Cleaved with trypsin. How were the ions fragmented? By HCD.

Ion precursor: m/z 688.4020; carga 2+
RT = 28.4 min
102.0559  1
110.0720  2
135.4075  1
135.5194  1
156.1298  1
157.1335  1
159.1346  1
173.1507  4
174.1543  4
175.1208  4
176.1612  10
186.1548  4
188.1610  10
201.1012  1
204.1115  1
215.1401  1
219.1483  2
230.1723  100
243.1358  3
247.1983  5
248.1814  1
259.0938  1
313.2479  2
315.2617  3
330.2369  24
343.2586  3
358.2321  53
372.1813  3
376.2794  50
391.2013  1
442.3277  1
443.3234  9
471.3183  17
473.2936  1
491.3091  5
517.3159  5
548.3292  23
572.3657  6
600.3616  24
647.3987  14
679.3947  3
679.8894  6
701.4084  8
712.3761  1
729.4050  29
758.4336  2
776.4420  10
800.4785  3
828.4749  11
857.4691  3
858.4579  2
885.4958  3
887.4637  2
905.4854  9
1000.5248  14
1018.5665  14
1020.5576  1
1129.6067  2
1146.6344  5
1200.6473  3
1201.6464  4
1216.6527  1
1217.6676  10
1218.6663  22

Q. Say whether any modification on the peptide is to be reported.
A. Yes. Mods: a TMT 6/10/11-plex tag on the N-terminus and a TMT 6/10/11-plex tag on K8.

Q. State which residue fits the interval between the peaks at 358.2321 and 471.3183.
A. Observed difference: 113.0862. Matching residue: leucine or isoleucine (L/I). Residue mass: 113.0841.

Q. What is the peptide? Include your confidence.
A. [TMT6plex]-QLEEVGDK[TMT6plex]
ID confidence: near certain

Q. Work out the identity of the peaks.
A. 102.0559: E immonium, 215.1401: int(LE-CO), 230.1723: cleaved tag, 243.1358: int(LE), 259.0938: int(EE), 330.2369: a1, 358.2321: b1, 372.1813: int(LEE), 376.2794: y1, 443.3234: a2, 471.3183: b2, 473.2936: y2-H2O, 491.3091: y2, 548.3292: y3, 572.3657: a3, 600.3616: b3, 647.3987: y4, 679.3947: precursor-H2O^2, 679.8894: precursor-NH3^2, 701.4084: a4, 712.3761: b4-NH3, 729.4050: b4, 758.4336: y5-H2O, 776.4420: y5, 800.4785: a5, 828.4749: b5, 885.4958: b6, 905.4854: y6, 1000.5248: b7, 1018.5665: y7

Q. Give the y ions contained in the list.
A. y1, y2, y3, y4, y5, y6 and y7.